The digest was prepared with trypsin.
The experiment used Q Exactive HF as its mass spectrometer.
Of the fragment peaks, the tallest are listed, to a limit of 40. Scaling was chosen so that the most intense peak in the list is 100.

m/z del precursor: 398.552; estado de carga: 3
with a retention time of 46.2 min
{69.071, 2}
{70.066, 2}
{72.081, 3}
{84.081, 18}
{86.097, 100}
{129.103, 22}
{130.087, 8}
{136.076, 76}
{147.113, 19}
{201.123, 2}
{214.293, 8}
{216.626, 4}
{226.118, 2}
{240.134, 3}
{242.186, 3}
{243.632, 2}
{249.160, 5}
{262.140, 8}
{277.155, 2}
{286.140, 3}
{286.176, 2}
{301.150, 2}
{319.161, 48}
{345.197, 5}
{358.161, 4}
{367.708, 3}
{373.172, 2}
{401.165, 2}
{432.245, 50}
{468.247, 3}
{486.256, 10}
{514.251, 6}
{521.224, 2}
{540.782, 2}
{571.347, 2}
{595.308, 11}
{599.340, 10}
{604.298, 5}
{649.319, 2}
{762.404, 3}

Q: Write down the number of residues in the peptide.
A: Its length is 10 residues.

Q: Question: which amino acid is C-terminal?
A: The residue is lysine (K).

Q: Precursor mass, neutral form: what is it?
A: The neutral mass is 1192.634 Da, from (m/z − 1.00728) × 3.

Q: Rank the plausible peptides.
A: IKEDLYLGDK (99%)

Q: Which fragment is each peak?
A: 147.11 = y1 | 262.14 = y2 | 319.16 = y3 | 432.25 = y4 | 216.63 = y4 2+ | 595.31 = y5 | 540.78 = y9 2+ | 242.19 = b2 | 486.26 = b4 | 243.63 = b4 2+ | 599.34 = b5 | 762.40 = b6 | 129.10 = y1-H2O | 130.09 = y1-NH3 | 301.15 = y3-H2O | 468.25 = b4-H2O | 571.35 = a5 | 249.16 = int LY-CO | 277.16 = int LY | 286.14 = int LGD | 358.16 = int EDL | 373.17 = int KED | 521.22 = int EDLY | 84.08 = immonium K-NH3 | 86.10 = immonium L/I | 136.08 = immonium Y

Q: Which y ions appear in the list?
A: y1, y2, y3, y4, y5 and y9.